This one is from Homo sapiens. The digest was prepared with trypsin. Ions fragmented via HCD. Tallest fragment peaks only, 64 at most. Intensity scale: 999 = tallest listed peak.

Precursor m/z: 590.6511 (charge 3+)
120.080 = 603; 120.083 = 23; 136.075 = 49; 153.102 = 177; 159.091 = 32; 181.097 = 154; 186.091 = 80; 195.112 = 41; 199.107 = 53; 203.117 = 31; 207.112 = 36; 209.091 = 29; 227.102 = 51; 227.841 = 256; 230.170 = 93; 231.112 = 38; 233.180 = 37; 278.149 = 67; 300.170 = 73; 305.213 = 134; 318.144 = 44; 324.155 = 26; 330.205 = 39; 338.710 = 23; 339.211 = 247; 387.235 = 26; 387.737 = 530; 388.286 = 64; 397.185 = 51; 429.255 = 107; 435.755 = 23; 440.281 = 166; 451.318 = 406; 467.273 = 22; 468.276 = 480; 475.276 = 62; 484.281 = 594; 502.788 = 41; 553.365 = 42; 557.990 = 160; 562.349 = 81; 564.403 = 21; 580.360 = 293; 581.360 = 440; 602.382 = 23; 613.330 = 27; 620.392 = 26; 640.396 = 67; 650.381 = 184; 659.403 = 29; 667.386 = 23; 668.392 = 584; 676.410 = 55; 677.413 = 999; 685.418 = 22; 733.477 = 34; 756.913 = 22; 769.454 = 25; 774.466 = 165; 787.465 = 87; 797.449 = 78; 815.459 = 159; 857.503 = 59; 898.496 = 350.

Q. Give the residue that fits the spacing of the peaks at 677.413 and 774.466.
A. With a residue mass of 97.053, proline (P) matches the gap of 97.053.

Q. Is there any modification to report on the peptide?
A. Yes. To be listed: a TMTpro tag on the N-terminus, phosphorylation on T5 and a TMTpro tag on K9.

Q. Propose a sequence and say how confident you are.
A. (tmtpro)-YLSFT(ph)PPEK(tmtpro)
Conf.: near certain

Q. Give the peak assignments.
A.
mz,ion
677.413,y_3
120.080,Imm-F
668.392,b_3
387.737,y_4 2+
468.276,b_1
581.360,b_2
451.318,y_1
898.496,b_5-H3PO4
580.360,y_2
339.211,y_3 2+
650.381,b_3-H2O
440.281,a_1
774.466,y_4
557.990,precursor-H3PO4 3+
815.459,b_4
305.213,whole tag
429.255,y_5-H3PO4 2+
787.465,a_4
562.349,y_2-H2O
797.449,b_4-H2O
640.396,a_3
857.503,y_5-H3PO4
199.107,int PE-CO
227.102,int PE
136.075,Imm-Y
553.365,a_2
195.112,int PP
502.788,y_6-H3PO4 2+
330.205,y_3-H2O 2+
659.403,y_3-H2O
209.091,int PE-H2O
324.155,int PPE

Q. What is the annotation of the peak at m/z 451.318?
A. The ion observed at m/z 451.318 is y_1. It represents the last residue (K), charge 1+.

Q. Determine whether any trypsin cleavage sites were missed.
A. There are none.

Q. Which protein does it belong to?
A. Serine/threonine-protein kinase PAK 2 (PAK2, Q13177), residues 139 to 147.